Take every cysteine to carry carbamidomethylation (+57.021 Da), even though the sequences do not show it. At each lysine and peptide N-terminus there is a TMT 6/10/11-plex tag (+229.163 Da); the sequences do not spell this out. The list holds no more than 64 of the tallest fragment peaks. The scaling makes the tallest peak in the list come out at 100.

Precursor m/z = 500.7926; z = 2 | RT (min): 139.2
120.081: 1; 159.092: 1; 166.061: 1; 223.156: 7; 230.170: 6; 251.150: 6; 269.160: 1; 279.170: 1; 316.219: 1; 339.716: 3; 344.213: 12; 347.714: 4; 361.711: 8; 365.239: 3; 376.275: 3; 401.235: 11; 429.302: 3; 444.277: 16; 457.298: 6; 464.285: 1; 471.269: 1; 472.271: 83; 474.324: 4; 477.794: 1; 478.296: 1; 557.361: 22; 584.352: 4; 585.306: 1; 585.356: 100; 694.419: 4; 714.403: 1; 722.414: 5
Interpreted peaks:
- 279.170: y2 +IF
- 344.213: b1 +N
- 401.235: b2 +G
- 472.271: b3 +A
- 585.356: b4 +I
- 722.414: b5 +H
- 361.711: b5(2+)
- 316.219: a1
- 444.277: a3
- 557.361: a4
- 694.419: a5
- 223.156: int(IH-CO)
- 251.150: int(IH)
- 120.081: immonium F
- 230.170: tag ion
Likeliest peptide: NGAIHIF
Confidence: 0.90
Alternatives: none found
Calculated monoisotopic mass: 999.5705 Da | Error: +0.2 ppm | Intensity explained: 87% | Bonds covered: 5 of 6 | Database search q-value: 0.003 | Species: Homo sapiens | Observed mass: 999.571 Da | Termini: one end was not made by the enzyme | Order not fixed by the main ion series: I6-F7

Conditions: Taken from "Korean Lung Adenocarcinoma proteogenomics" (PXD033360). Biological source: Homo sapiens. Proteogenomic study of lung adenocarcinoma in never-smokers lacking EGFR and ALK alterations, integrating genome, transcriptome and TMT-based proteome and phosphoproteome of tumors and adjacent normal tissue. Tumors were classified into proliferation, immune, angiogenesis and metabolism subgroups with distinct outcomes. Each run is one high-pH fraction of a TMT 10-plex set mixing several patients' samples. Experimental condition: material: lung tissue; clinical group: never-smoker lung adenocarcinoma without EGFR or ALK alteration; extract: tryptic peptides, high-pH reversed-phase fraction, global proteome; fraction: 1. Proteins were digested with trypsin. These are HCD spectra acquired on Q Exactive.